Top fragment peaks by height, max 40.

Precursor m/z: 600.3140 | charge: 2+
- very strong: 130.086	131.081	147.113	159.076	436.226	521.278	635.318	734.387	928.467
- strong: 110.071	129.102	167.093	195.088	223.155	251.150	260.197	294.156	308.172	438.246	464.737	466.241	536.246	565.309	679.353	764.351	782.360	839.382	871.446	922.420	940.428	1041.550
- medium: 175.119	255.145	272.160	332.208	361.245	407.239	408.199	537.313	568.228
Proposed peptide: SALGHVNC(cam)TIK (very strong, 99%)
Theoretical neutral mass: 1198.6128 Da; Protein: Reticulon-4 (RTN4, Q9NQC3); Precursor neutral mass: 1198.613 Da; Residues the ladder does not order: S1-A2
Identified fragments:
110.071,imm. H
129.102,y1-18
130.086,y1-17
131.081,a2
147.113,y1
159.076,b2
167.093,int. GH-28
195.088,int. GH
260.197,y2
272.160,b3
294.156,int. GHV
308.172,int. LGH
361.245,y3
407.239,int. LGHV
408.199,int. GHVN
436.226,y7(2+)
438.246,a5
464.737,y8(2+)
466.241,b5
521.278,y4
537.313,a6
565.309,b6
635.318,y5
679.353,b7
734.387,y6
839.382,b8
871.446,y7
922.420,b9-18
928.467,y8
940.428,b9
1041.550,y9

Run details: Species sampled: Homo sapiens. Experimental condition: clinical group: histologically normal; time: adult; material: urinary bladder; extract: basic reversed-phase peptide fractionation; method: basic reversed-phase fractionation, LTQ Orbitrap Elite; fraction: 04. The fragmentation method was HCD.